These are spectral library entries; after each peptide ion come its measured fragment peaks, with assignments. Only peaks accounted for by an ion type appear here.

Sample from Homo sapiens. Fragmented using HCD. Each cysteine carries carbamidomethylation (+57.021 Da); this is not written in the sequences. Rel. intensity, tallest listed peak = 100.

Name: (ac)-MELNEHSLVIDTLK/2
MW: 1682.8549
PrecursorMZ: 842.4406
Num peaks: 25
129.1037 23 y(1)-H2O
130.0874 9 y(1)-NH3
146.0642 18 a(1)
147.1138 64 y(1)
174.0603 24 b(1)
187.1455 17 int. TL-CO
215.1410 11 int. TL
260.2001 18 y(2)
303.1037 100 b(2)
357.1816 12 int. ELN
361.2482 30 y(3)
388.1928 17 a(3)
416.1879 20 b(3)
476.2717 36 y(4)
589.3619 28 y(5)
659.2717 17 b(5)
688.4312 24 y(6)
691.3868 19 y(12)^2
833.9333 26 precursor-NH3^2
888.5560 95 y(8)
996.4686 17 b(8)
1025.6085 26 y(9)
1095.5175 56 b(9)
1154.6609 21 y(10)
1268.6924 56 y(11)
Estimated confidence: 99%

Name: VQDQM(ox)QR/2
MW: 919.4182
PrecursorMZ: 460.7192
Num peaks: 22
175.1205 10 y(1)
200.1416 3 a(2)
211.1097 21 b(2)-NH3
228.1362 25 b(2)
244.0947 8 int. QD
286.1544 4 y(2)-NH3
303.1803 12 y(2)
326.1378 1 b(3)-NH3
343.1669 4 b(3)
386.2185 4 y(3)-CH4SO
402.1801 31 y(6)-H2O^2
433.1923 2 y(3)-NH3
450.2163 10 y(3)
514.2787 20 y(4)-CH4SO
578.2777 22 y(4)
629.3058 78 y(5)-CH4SO
675.2996 2 y(5)-H2O
676.2794 4 y(5)-NH3
693.3044 100 y(5)
757.3640 12 y(6)-CH4SO
804.3371 15 y(6)-NH3
821.3655 15 y(6)
Estimated confidence: 99%

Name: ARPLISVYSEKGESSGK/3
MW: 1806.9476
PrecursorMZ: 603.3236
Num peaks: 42
102.0553 9 E immonium
129.1023 81 y(1)-H2O
130.0864 18 y(1)-NH3
136.0757 100 Y immonium
147.1129 15 y(1)
183.1484 8 int. PL-CO
186.1235 7 y(2)-H2O
187.1071 3 y(2)-NH3
204.1340 17 y(2)
211.1186 24 b(2)-NH3
211.1438 9 int. PL
228.1464 10 b(2)
291.1652 8 y(3)
310.6964 6 b(6)-H2O^2
319.7020 7 b(6)^2
346.6813 3 y(7)^2
378.1972 17 y(4)
402.1978 7 y(8)-H2O^2
438.2827 16 b(4)
454.7183 7 y(9)^2
489.2274 3 y(5)-H2O
523.3702 7 a(5)
536.2509 9 y(10)^2
546.2527 6 y(6)-H2O
551.3641 18 b(5)
564.2625 41 y(6)
610.4019 6 a(6)
620.3857 26 b(6)-H2O
638.3970 46 b(6)
692.3597 18 y(7)
709.4702 37 a(7)
737.4661 38 b(7)
803.3843 3 y(8)-H2O
821.3944 7 y(8)
872.5377 10 a(8)
890.4150 6 y(9)-H2O
900.5240 9 b(8)
908.4324 25 y(9)
969.5504 3 b(9)-H2O
987.5609 6 b(9)
1071.4911 14 y(10)
1116.6038 10 b(10)
Estimated confidence: 99%

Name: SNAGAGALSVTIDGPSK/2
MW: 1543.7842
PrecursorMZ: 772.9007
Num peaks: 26
129.1021 15 y(1)-H2O
147.1131 13 y(1)
185.0559 11 b(2)-NH3
186.0870 15 int. GAG
200.1031 9 int. AGA
202.0821 87 b(2)
242.1504 12 int. GAL
256.0933 9 b(3)-NH3
257.1250 12 int. AGAG
273.1190 34 b(3)
313.1140 23 b(4)-NH3
330.1411 12 b(4)
331.1974 24 y(3)
370.2088 12 y(4)-H2O
384.1504 16 b(5)-NH3
388.2187 100 y(4)
401.1779 13 b(5)
441.1721 14 b(6)-NH3
503.2452 48 y(5)
511.2245 10 b(7)-H2O
512.2083 12 b(7)-NH3
616.3312 21 y(6)
717.3774 40 y(7)
816.4420 17 y(8)
903.4778 42 y(9)
1016.5571 25 y(10)
Estimated confidence: 99%

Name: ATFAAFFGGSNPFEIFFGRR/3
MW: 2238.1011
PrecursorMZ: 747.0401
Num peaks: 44
120.0811 100 F immonium
145.0975 4 a(2)
155.0817 6 b(2)-H2O
173.0924 5 b(2)
175.1192 18 y(1)
191.1180 14 int. FA-CO
217.1335 8 int. PF-CO
219.1129 24 int. FA
221.1284 7 int. TF-CO
231.1137 5 int. TF-H2O
245.1286 12 int. PF
249.1233 9 int. TF
277.1178 4 int. FE
290.1501 15 int. FAA
302.1499 50 b(3)-H2O
320.1603 16 b(3)
363.2026 5 a(4)
371.2141 4 y(3)-NH3
373.1874 19 b(4)-H2O
374.1706 7 int. PFE
391.1976 11 b(4)
444.2247 12 b(5)-H2O
462.2343 5 b(5)
518.2846 6 y(4)-NH3
584.8176 12 y(9)^2
591.2937 6 b(6)-H2O
665.3524 13 y(5)-NH3
713.8636 12 y(12)^2
714.3682 12 y(12)^2 13C
742.3760 45 y(13)^2
778.4374 7 y(6)-NH3
795.4653 5 y(6)
815.9103 31 y(14)^2
816.4122 37 y(14)^2 13C
889.4459 35 y(15)^2
889.9459 42 y(15)^2 13C
907.4804 5 y(7)-NH3
924.9644 25 y(16)^2
925.4651 36 y(16)^2 13C
960.4797 13 y(17)^2
960.9830 17 y(17)^2 13C
1034.0172 4 y(18)^2
1034.5179 7 y(18)^2 13C
1151.6031 10 y(9)-NH3
Estimated confidence: 99%